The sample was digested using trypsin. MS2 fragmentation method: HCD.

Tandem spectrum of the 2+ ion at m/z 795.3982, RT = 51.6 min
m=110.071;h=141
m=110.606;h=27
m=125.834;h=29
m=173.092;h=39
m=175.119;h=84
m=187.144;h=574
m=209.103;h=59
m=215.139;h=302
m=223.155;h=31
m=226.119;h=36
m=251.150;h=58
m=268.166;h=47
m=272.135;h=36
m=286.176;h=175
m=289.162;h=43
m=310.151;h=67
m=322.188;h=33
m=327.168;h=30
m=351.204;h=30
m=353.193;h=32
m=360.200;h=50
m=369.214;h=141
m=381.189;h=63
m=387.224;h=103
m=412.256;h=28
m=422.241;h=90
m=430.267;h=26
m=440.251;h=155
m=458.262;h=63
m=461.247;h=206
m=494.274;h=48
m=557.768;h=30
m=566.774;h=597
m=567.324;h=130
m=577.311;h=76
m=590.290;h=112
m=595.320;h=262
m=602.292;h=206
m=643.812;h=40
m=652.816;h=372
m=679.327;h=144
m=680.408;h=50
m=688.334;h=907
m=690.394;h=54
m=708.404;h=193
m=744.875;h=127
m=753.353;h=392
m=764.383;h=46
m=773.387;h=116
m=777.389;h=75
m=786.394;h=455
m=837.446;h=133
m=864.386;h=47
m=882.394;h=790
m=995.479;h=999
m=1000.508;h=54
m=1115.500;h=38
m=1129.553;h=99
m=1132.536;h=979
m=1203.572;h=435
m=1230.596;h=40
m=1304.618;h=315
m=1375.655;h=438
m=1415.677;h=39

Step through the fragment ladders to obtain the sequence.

The precursor ion (m/z 795.3982, charge 2+) has a neutral mass of 1588.782 Da.

y series, reading in from the C-terminus, initial value water plus a proton (19.018):
y1 175.119: +156.101 = R
y2 289.162: +114.043 = N
y3 360.200: +71.038 = A
y4 461.247: +101.047 = T
y5 590.290: +129.043 = E
y6 753.353: +163.063 = Y
y7 882.394: +129.041 = E
y8 995.479: +113.085 = L/I
y9 1132.536: +137.057 = H
y10 1203.572: +71.036 = A
y11 1304.618: +101.046 = T
y12 1375.655: +71.037 = A
The last y ion falls 214.13 short of MH+, which corresponds to a gap that may be L/I + T (this step gives no order)

Reading from the N-terminal end, the b series starts at a proton (1.007):
b2 215.139: +214.132 = a gap that may be L/I + T (this step gives no order)
b3 286.176: +71.037 = A
b4 387.224: +101.048 = T
b5 458.262: +71.038 = A
b6 595.320: +137.058 = H
b7 708.404: +113.084 = L/I
b8 837.446: +129.042 = E
b9 1000.508: +163.062 = Y
b10 1129.553: +129.045 = E
b11 1230.596: +101.043 = T
b13 1415.677: +185.081 = a gap that may be A + N, or G + Q (this step gives no order)
From the last b ion to the whole peptide (MH+, less water): 156.10 = R

So far the sequence reads (214.132 Da)ATAHLEYETANR, with masses in place of the unread parts. Any L could be I.

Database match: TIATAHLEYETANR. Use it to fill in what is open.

- TI: calculated 214.132, observed 214.132
Whole peptide: calculated 1588.785 Da, measured 1588.782.

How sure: confident, 99%
What each peak is:
y1	175.119
y2	289.162
y3	360.200
y4	461.247
y5	590.290
y6	753.353
y7	882.394
y8	995.479
y9	1132.536
y9^2	566.774
y10	1203.572
y10^2	602.292
y11	1304.618
y11^2	652.816
y12	1375.655
y12^2	688.334
y13^2	744.875
b2	215.139
b3	286.176
b4	387.224
b5	458.262
b6	595.320
b7	708.404
b8	837.446
b9	1000.508
b10	1129.553
b11	1230.596
b13	1415.677
y2-NH3	272.135
y7-H2O	864.386
y9-H2O^2	557.768
y11-H2O^2	643.812
y12-H2O^2	679.327
b3-H2O	268.166
b4-H2O	369.214
b5-H2O	440.251
b6-H2O	577.311
b7-H2O	690.394
a2	187.144
a5	430.267
a6	567.324
a7	680.408
precursor-H2O^2	786.394
internal AT	173.092
internal AH	209.103
internal HL-CO	223.155
internal HL	251.150
internal TAH	310.151
internal AHL	322.188
internal ATAH	381.189
H immonium	110.071